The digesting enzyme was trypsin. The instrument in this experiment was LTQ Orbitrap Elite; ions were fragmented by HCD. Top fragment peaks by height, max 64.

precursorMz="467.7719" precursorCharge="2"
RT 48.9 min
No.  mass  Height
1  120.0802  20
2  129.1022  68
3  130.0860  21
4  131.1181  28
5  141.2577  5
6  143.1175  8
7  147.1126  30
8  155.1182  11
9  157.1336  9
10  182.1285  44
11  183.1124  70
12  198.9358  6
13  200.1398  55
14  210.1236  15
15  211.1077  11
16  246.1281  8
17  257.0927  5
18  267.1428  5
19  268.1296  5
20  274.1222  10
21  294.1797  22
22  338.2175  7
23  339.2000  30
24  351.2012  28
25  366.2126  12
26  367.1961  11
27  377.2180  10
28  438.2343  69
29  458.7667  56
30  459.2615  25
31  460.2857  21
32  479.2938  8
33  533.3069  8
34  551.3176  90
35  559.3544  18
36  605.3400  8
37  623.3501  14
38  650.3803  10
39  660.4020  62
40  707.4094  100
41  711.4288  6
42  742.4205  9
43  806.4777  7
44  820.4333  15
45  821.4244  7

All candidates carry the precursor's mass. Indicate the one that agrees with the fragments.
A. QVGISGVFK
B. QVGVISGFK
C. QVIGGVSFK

B = QVGVISGFK. b and y ions matched: 5 for A, 8 for B and 4 for C.

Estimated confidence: 99%
Labelled peaks: {"120.0802": "immonium F", "129.1022": "y1-H2O", "130.0860": "y1-NH3", "147.1126": "y1", "200.1398": "a2", "210.1236": "b2-H2O", "211.1077": "b2-NH3", "267.1428": "b3-H2O", "268.1296": "b3-NH3", "294.1797": "y2", "351.2012": "y3", "366.2126": "b4-H2O", "367.1961": "b4-NH3", "438.2343": "y4", "458.7667": "p-H2O++", "459.2615": "p-NH3++", "479.2938": "b5-H2O", "533.3069": "y5-H2O", "551.3176": "y5", "623.3501": "b7-H2O", "650.3803": "y6", "707.4094": "y7", "806.4777": "y8"}